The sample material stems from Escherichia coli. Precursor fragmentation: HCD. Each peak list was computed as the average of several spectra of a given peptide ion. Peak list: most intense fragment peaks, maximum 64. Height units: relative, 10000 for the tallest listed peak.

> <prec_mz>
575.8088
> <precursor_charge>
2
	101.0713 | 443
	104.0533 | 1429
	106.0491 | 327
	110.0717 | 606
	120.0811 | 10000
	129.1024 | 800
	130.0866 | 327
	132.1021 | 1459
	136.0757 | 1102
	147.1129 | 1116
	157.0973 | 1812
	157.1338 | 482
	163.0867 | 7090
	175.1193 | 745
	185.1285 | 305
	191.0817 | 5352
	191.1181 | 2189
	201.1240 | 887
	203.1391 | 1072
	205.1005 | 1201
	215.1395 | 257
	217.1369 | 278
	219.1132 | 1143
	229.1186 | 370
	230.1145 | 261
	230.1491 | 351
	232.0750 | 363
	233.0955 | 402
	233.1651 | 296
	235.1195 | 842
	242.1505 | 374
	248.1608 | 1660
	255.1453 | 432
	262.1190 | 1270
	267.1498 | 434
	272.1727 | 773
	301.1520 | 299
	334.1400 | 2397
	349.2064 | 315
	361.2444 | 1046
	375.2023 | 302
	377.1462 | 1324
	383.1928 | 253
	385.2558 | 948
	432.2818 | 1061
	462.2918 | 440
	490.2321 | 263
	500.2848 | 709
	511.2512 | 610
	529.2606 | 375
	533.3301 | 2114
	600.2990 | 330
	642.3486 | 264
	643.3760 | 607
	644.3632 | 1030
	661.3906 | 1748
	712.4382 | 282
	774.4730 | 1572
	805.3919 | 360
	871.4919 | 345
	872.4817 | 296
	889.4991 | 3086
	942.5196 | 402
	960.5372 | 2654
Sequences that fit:
  [Carbamyl]-FADLQTALTK (prob. 99%)
Modified residues: carbamylation on the N-terminus | Formula: C51H83N13O17 | Intensity explained: 67% | From protein: Uronate isomerase (uxaC, P0A8G3) | Protein positions: 215-224 | Protein's organism: Escherichia coli | Order not fixed by the main ion series: none
Peak identities:
- 147.1129: y1
- 248.1608: y2
- 361.2444: y3
- 432.2818: y4
- 533.3301: y5
- 661.3906: y6
- 774.4730: y7
- 889.4991: y8
- 960.5372: y9
- 191.0817: b1
- 262.1190: b2
- 377.1462: b3
- 490.2321: b4
- 129.1024: y1-H2O
- 130.0866: y1-NH3
- 230.1491: y2-H2O
- 643.3760: y6-H2O
- 644.3632: y6-NH3
- 871.4919: y8-H2O
- 872.4817: y8-NH3
- 942.5196: y9-H2O
- 163.0867: a1
- 157.1338: int. AL-CO
- 185.1285: int. AL
- 201.1240: int. DL-CO
- 215.1395: int. LT
- 229.1186: int. DL
- 230.1145: int. QT
- 242.1505: int. LQ
- 301.1520: int. QTA
- 101.0713: imm Q
- 120.0811: imm F